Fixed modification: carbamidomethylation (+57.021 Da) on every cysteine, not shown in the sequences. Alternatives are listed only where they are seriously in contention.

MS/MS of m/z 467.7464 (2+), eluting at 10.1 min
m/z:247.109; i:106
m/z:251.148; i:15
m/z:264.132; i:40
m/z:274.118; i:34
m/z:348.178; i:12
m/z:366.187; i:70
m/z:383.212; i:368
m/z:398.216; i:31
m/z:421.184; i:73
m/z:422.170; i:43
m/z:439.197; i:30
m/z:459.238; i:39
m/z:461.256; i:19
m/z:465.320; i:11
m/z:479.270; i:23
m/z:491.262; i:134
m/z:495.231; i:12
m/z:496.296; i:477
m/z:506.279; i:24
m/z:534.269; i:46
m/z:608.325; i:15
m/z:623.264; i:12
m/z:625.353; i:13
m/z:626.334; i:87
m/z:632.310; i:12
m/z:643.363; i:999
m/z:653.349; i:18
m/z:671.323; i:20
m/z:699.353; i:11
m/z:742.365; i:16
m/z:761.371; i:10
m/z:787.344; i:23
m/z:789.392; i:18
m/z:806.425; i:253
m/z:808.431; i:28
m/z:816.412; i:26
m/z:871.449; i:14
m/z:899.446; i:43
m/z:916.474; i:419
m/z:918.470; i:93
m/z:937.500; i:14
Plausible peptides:
- QYFLHAR	0.99
Elemental formula: C44H63N13O10
Calculated monoisotopic mass: 933.4821 Da
Explained intensity: 70%
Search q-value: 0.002
Precursor neutral mass: 933.478 Da
Stretches of unproven order: H5-R7
Assigned peaks:
- 251.148: int LH
- 264.132: a2
- 274.118: b2-H2O
- 366.187: y3-NH3
- 383.212: y3
- 398.216: int FLH
- 421.184: b3-H2O
- 422.170: b3-NH3
- 439.197: b3
- 479.270: y4-NH3
- 496.296: y4
- 534.269: b4-H2O
- 626.334: y5-NH3
- 643.363: y5
- 671.323: b5-H2O
- 742.365: b6-H2O
- 789.392: y6-NH3
- 806.425: y6

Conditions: The digesting enzyme was trypsin. Data were collected on timsTOF Pro.